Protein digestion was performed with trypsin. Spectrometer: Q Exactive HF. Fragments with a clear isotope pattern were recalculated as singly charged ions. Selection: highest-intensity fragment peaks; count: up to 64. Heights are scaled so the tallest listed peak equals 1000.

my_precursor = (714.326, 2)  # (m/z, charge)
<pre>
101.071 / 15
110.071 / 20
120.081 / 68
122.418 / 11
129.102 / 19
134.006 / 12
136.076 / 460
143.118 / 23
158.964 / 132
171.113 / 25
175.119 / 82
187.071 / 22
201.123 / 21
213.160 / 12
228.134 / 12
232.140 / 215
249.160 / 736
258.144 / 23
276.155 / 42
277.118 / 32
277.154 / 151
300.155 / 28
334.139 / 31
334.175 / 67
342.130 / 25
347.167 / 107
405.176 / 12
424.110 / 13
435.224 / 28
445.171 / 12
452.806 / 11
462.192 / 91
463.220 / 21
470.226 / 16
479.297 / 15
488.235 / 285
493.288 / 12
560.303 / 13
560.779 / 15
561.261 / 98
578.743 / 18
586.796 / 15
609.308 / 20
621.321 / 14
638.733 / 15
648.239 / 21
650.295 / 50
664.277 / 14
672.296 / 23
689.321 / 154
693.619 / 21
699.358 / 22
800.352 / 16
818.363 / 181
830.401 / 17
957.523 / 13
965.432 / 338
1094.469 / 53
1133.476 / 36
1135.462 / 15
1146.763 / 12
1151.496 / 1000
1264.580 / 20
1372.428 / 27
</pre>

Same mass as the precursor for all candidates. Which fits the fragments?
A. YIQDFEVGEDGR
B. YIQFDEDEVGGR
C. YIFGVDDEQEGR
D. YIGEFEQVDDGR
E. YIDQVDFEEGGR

D, which is YIGEFEQVDDGR.

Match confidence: 99%
Fragment annotation: {"imm(Q)": 101.071, "imm(F)": 120.081, "imm(Y)": 136.076, "internal IG-CO": 143.118, "internal IG": 171.113, "y1": 175.119, "internal GE": 187.071, "internal QV": 228.134, "y2": 232.140, "a2": 249.160, "internal EF": 277.118, "b2": 277.154, "internal IGE": 300.155, "internal GEF": 334.139, "b3": 334.175, "y3": 347.167, "internal FEQ": 405.176, "a4": 435.224, "y4-NH3": 445.171, "y4": 462.192, "b4": 463.220, "y5": 561.261, "y6-NH3": 672.296, "y6": 689.321, "y7-H2O": 800.352, "y7": 818.363, "y8": 965.432, "y9": 1094.469, "y10-H2O": 1133.476, "y10": 1151.496, "y11": 1264.580}